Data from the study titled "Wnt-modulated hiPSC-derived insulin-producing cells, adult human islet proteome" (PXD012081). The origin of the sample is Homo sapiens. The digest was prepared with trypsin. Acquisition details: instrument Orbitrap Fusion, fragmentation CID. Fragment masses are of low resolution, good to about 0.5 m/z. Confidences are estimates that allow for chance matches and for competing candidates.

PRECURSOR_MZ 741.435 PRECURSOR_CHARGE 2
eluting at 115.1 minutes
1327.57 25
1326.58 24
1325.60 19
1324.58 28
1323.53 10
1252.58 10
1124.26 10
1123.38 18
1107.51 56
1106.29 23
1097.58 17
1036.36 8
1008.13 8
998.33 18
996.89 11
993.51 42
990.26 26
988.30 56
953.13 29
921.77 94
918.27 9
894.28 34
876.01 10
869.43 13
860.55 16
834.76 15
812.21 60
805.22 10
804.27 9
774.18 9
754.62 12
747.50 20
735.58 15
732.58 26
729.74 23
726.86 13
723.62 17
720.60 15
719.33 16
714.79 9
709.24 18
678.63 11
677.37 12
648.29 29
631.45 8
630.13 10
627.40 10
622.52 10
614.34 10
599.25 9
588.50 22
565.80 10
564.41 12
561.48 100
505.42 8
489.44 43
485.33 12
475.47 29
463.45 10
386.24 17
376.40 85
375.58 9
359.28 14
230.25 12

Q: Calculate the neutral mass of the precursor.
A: M = (m/z − 1.00728) × 2 = 1480.855 Da.

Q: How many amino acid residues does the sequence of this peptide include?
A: Length: 9 residues.

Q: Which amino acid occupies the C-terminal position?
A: That is lysine (K).

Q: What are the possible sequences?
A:
1. (+229.16)-ESDSVFVLK(+229.16) 99%

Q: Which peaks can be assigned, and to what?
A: {"359.28": "b_1", "376.40": "y_1", "489.44": "y_2", "561.48": "b_3", "588.50": "y_3", "648.29": "b_4", "732.58": "precursor-H2O++", "735.58": "y_4", "747.50": "b_5", "834.76": "y_5", "894.28": "b_6", "921.77": "y_6", "993.51": "b_7"}

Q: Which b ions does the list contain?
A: b1, b3, b4, b5, b6 and b7.

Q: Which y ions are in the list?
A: y1, y2, y3, y4, y5 and y6.

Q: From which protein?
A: Immunoglobulin superfamily member 3 (IGSF3, O75054), residues 354 to 362.